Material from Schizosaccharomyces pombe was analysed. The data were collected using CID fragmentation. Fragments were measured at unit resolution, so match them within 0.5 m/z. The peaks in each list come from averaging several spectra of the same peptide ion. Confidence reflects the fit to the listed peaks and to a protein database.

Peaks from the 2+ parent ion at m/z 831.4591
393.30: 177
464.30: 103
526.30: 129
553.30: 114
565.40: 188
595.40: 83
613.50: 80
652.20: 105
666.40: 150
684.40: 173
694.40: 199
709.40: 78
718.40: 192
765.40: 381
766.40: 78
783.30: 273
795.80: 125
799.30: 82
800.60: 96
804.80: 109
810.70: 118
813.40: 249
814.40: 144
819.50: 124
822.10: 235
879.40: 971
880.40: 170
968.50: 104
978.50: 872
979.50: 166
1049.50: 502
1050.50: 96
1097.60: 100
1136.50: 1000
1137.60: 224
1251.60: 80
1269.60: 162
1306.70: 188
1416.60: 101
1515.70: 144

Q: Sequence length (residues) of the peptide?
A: It has 16 residues.

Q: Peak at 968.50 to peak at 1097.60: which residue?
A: That is a gap of 129.10, so it matches glutamate (E) (residue mass 129.04).

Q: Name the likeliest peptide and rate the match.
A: LLEGLSAVNAETAFVK (99%)

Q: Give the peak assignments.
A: 1136.50: y11; 879.40: y8; 978.50: y9; 1049.50: y10; 765.40: y7; 783.30: b8; 1137.60: y11 isotope; 694.40: y6; 718.40: y14++; 1306.70: y13; 565.40: y5; 393.30: y3; 684.40: b7; 880.40: y8 isotope; 979.50: y9 isotope; 1269.60: b13; 666.40: b7-H2O; 1515.70: b15; 526.30: b5; 968.50: b10; 464.30: y4; 1416.60: b14; 1097.60: b11; 1050.50: y10 isotope; 595.40: b6-H2O; 1251.60: b13-H2O; 613.50: b6; 709.40: y14-H2O++; 766.40: y7 isotope

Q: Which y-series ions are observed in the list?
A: y3, y4, y5, y6, y7, y8, y9, y10, y11, y13 and y14.

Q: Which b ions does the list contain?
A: b5, b6, b7, b8, b10, b11, b13, b14 and b15.